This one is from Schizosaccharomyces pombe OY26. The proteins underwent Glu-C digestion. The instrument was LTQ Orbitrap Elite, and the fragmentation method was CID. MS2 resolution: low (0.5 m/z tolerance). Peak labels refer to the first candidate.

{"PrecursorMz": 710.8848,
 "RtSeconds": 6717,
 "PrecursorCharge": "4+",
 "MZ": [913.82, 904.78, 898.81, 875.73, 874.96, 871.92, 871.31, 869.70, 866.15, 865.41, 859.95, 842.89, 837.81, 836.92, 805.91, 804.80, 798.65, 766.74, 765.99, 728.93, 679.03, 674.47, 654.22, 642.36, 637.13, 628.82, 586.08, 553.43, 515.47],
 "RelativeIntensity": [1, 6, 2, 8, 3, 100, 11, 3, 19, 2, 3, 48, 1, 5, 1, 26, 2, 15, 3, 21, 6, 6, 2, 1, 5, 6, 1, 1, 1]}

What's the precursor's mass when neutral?
(m/z − 1.00728) × 4 = 2839.510 Da.

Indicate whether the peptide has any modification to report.
Yes: acetylation on the N-terminus.

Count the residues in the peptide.
The peptide is 23 residues long.

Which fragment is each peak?
804.80 = y19³⁺, 842.89 = y20³⁺, 871.92 = y21³⁺, 866.15 = b21³⁺ or y21-NH3³⁺

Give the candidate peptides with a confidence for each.
[+42.0106]-SVSNDLIWQVIRDNNRFLVKRPE 0.95

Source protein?
Large ribosomal subunit protein eL28 (rpl44, O14069), residues 2 to 24.

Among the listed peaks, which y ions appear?
y19, y20 and y21.